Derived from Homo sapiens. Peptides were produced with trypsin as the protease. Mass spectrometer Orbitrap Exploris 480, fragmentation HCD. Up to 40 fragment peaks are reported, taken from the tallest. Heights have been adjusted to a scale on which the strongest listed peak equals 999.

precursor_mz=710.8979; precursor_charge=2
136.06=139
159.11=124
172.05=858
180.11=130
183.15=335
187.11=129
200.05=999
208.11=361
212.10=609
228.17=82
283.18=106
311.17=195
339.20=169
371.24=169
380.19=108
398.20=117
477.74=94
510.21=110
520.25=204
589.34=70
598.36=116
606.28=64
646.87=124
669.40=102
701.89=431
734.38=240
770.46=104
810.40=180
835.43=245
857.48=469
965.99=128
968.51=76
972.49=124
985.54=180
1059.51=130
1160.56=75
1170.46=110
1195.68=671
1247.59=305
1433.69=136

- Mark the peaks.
  371.24 is y(3), 598.36 is y(6), 669.40 is y(7), 770.46 is y(8), 857.48 is y(9), 985.54 is y(10), 1195.68 is y(12), 646.87 is y(13)++, 968.51 is y(10)-NH3, 589.34 is y(12)-H2O++, 208.11 is b(2)-H2O, 734.38 is b(7)-H2O, 701.89 is precursor-H2O++, 339.20 is int. PIQ

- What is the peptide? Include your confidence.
  #1 QPPIQSTAGAVPVR, 0.99

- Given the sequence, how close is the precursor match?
  The theoretical value, m/z 710.8990, yields a relative error of -1.5 ppm.

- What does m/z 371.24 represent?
  The m/z 371.24 peak is y(3), meaning the last 3 residues (PVR), charge 1+.

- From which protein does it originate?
  Microfibrillar-associated protein 1 (MFAP1, P55081), residues 10 to 23.